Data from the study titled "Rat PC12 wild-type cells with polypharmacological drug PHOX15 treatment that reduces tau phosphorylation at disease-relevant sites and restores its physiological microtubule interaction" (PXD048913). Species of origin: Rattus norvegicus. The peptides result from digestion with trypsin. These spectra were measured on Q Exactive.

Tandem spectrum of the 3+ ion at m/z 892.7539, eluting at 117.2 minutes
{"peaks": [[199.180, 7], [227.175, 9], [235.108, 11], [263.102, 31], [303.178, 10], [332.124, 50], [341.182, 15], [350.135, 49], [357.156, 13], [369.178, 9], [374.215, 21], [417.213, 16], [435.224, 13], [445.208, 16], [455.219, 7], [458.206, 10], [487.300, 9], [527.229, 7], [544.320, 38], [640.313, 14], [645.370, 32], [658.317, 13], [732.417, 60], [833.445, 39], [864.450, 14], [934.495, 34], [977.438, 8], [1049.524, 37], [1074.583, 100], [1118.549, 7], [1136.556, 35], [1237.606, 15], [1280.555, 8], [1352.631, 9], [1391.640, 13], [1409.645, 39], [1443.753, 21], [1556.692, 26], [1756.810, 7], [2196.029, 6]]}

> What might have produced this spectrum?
{"FDSIPVC[Carbamidomethyl]TSLFGDTSDTTSTGLAQR": "almost certain"}

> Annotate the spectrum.
y2 at 303.178, y3 at 374.215, y4 at 487.300, y5 at 544.320, y6 at 645.370, y8 at 833.445, y9 at 934.495, y10 at 1049.524, y11 at 1136.556, y12 at 1237.606, y13 at 1352.631, y14 at 1409.645, b2 at 263.102, b3 at 350.135, y11-H2O at 1118.549, y14-H2O at 1391.640, y21-H2O at 2196.029, b3-H2O at 332.124, b4-H2O at 445.208, a2 at 235.108, PVC[Carbamidomethyl]T internal at 458.206

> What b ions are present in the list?
b2 and b3.

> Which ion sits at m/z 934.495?
Peak at m/z 934.495, assigned y9: the last 9 residues (TTSTGLAQR), charge 1+.